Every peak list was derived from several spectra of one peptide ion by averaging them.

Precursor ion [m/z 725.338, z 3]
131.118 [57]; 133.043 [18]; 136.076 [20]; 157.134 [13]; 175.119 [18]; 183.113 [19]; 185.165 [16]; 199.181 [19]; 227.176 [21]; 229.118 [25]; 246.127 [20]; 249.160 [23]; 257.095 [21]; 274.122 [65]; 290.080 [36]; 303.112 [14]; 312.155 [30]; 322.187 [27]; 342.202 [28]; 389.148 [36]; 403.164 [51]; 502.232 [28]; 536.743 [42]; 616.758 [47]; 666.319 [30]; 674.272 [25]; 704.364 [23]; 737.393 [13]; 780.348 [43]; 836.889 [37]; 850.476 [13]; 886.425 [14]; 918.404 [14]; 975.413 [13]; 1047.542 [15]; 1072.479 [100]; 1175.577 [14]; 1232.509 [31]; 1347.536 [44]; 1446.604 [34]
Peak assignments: 175.12 [y1 +R]; 322.19 [y2 +F]; 666.32 [y5 +SQE]; 918.40 [y7 +HD]; 1072.48 [y9 +PG]; 536.74 [y9²⁺]; 1232.51 [y10 +C[+57.0215]]; 616.76 [y10²⁺]; 1347.54 [y11 +D]; 674.27 [y11²⁺]; 1446.60 [y12 +V]; 780.35 [y13²⁺ +I]; 836.89 [y14²⁺ +L]; 886.43 [y15²⁺ +V]; 274.12 [b2 +LC[+57.0215]]; 403.16 [b3 +E]; 502.23 [b4 +V]; 246.13 [a2]; 199.18 [LI-CO internal]; 227.18 [LI internal]; 229.12 [EV internal]; 290.08 [C[+57.0215]E internal]; 342.20 [EVL internal]; 389.15 [C[+57.0215]EV internal]; 133.04 [immonium C(cam)]
Leading candidate: LC[+57.0215]EVLIVDC[+57.0215]PGHDSQEFR, near certain, 99%
PTMs: carbamidomethylation on C2 and carbamidomethylation on C9
Order not shown by the fragments: L1-C2, P10-G11, H12-D13, S14-E16

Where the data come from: The specimen is from Escherichia coli. Fragmentation by HCD.